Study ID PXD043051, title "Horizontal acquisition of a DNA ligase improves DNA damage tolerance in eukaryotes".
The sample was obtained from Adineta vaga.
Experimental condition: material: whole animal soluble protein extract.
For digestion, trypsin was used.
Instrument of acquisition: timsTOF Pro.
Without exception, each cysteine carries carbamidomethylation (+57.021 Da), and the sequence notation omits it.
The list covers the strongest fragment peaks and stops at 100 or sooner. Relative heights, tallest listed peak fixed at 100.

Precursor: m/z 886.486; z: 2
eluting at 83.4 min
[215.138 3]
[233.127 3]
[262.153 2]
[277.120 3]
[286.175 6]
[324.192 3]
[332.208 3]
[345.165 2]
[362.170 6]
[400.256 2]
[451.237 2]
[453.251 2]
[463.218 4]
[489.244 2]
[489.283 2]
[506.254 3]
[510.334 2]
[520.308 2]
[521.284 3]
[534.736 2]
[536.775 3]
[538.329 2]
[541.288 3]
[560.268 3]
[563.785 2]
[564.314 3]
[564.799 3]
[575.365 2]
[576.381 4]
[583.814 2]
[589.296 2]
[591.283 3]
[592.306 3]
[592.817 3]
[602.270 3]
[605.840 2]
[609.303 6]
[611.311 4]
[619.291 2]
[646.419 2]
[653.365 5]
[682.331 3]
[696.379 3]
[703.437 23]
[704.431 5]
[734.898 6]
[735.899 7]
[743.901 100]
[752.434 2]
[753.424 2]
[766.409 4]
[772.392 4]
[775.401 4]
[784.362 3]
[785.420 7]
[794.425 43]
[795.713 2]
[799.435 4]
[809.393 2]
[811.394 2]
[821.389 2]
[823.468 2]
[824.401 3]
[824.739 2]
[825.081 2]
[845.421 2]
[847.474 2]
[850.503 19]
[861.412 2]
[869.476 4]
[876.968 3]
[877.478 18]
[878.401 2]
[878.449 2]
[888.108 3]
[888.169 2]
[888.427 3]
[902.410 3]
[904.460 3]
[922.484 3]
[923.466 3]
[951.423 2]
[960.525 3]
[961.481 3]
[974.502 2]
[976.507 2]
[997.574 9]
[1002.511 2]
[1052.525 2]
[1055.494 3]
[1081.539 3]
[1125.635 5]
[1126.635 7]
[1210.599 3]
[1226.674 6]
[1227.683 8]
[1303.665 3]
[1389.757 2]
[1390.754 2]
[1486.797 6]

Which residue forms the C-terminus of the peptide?
Lysine, symbol K.

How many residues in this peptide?
The peptide has 16 residues.

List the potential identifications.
{"ALTPYTQFFGATTLIK": "secure, 99%"}

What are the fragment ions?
[(215.14, "internal LT"), (286.18, "b3+"), (362.17, "internal TPY"), (463.22, "internal TPYT"), (646.42, "y6+"), (703.44, "y7+"), (734.90, "y13-H2O++"), (743.90, "y13++"), (775.40, "b7+"), (785.42, "y14-H2O++"), (794.43, "y14++"), (850.50, "y8+"), (877.48, "p-H2O++"), (904.46, "b8-H2O+"), (997.57, "y9+"), (1052.53, "b9-NH3+"), (1125.64, "y10+"), (1226.67, "y11+"), (1227.68, "y11+ iso1"), (1389.76, "y12+"), (1390.75, "y12+ iso1"), (1486.80, "y13+")]

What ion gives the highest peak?
m/z 743.901 is identified as y13++, representing the last 13 residues (PYTQFFGATTLIK), charge 2+.

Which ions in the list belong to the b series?
b3 and b7.

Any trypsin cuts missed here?
Missed sites: 0.

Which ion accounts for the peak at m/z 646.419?
The ion observed at m/z 646.419 is y6+. It represents the last 6 residues (ATTLIK), charge 1+.